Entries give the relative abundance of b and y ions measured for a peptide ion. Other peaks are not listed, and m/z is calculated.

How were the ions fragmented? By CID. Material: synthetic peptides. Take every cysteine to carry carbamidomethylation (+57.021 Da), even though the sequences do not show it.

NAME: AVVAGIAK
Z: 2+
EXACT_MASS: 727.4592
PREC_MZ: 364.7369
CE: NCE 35
mass:171.113; ab:36; annotation:b2
mass:270.181; ab:7; annotation:b3
mass:279.684; ab:4; annotation:y6 2+
mass:329.218; ab:2; annotation:y7 2+
mass:341.218; ab:7; annotation:b4
mass:388.255; ab:7; annotation:y4
mass:459.293; ab:14; annotation:y5
mass:511.324; ab:2; annotation:b6
mass:558.361; ab:100; annotation:y6

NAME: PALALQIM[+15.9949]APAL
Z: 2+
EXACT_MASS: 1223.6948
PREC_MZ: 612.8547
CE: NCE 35
mass:203.139; ab:5; annotation:y2
mass:282.181; ab:4; annotation:b3
mass:300.192; ab:46; annotation:y3
mass:353.218; ab:10; annotation:b4
mass:371.229; ab:29; annotation:y4
mass:466.302; ab:19; annotation:b5
mass:518.264; ab:50; annotation:y5
mass:594.361; ab:85; annotation:b6
mass:631.348; ab:22; annotation:y6
mass:707.445; ab:28; annotation:b7
mass:759.407; ab:19; annotation:y7
mass:854.480; ab:40; annotation:b8
mass:872.491; ab:7; annotation:y8
mass:925.518; ab:100; annotation:b9
mass:1022.570; ab:22; annotation:b10
mass:1093.607; ab:21; annotation:b11
mass:1127.649; ab:2; annotation:y11

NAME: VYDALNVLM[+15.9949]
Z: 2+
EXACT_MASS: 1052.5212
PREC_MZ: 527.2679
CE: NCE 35
mass:166.053; ab:16; annotation:y1
mass:263.139; ab:2; annotation:b2
mass:279.137; ab:28; annotation:y2
mass:378.166; ab:23; annotation:b3
mass:449.203; ab:7; annotation:b4
mass:492.249; ab:80; annotation:y4
mass:562.287; ab:100; annotation:b5
mass:605.333; ab:6; annotation:y5
mass:676.330; ab:23; annotation:b6
mass:775.398; ab:26; annotation:b7
mass:791.397; ab:5; annotation:y7
mass:888.483; ab:28; annotation:b8

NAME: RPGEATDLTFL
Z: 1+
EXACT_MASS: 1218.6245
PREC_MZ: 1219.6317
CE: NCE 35
mass:440.225; ab:4; annotation:b4
mass:612.310; ab:5; annotation:b6
mass:709.377; ab:17; annotation:y6
mass:727.337; ab:100; annotation:b7
mass:840.421; ab:3; annotation:b8
mass:941.469; ab:3; annotation:b9
mass:1063.531; ab:5; annotation:y10
mass:1088.537; ab:16; annotation:b10

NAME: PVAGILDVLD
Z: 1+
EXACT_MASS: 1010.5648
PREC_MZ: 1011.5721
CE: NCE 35
mass:325.187; ab:3; annotation:b4
mass:438.271; ab:12; annotation:b5
mass:551.355; ab:22; annotation:b6
mass:574.308; ab:2; annotation:y5
mass:666.382; ab:52; annotation:b7
mass:744.414; ab:3; annotation:y7
mass:765.451; ab:100; annotation:b8
mass:815.451; ab:9; annotation:y8
mass:878.535; ab:86; annotation:b9

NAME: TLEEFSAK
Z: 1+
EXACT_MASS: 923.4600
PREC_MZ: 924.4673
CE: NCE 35
mass:305.182; ab:37; annotation:y3
mass:344.182; ab:8; annotation:b3
mass:452.250; ab:100; annotation:y4
mass:473.224; ab:45; annotation:b4
mass:581.293; ab:100; annotation:y5
mass:620.293; ab:15; annotation:b5
mass:707.325; ab:25; annotation:b6
mass:710.336; ab:48; annotation:y6
mass:778.362; ab:18; annotation:b7
mass:823.420; ab:10; annotation:y7

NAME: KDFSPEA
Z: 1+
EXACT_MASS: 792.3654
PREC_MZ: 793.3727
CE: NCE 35
mass:244.129; ab:16; annotation:b2
mass:316.150; ab:68; annotation:y3
mass:391.198; ab:14; annotation:b3
mass:403.182; ab:22; annotation:y4
mass:478.230; ab:100; annotation:b4
mass:550.251; ab:8; annotation:y5
mass:575.282; ab:10; annotation:b5
mass:665.278; ab:3; annotation:y6
mass:704.325; ab:58; annotation:b6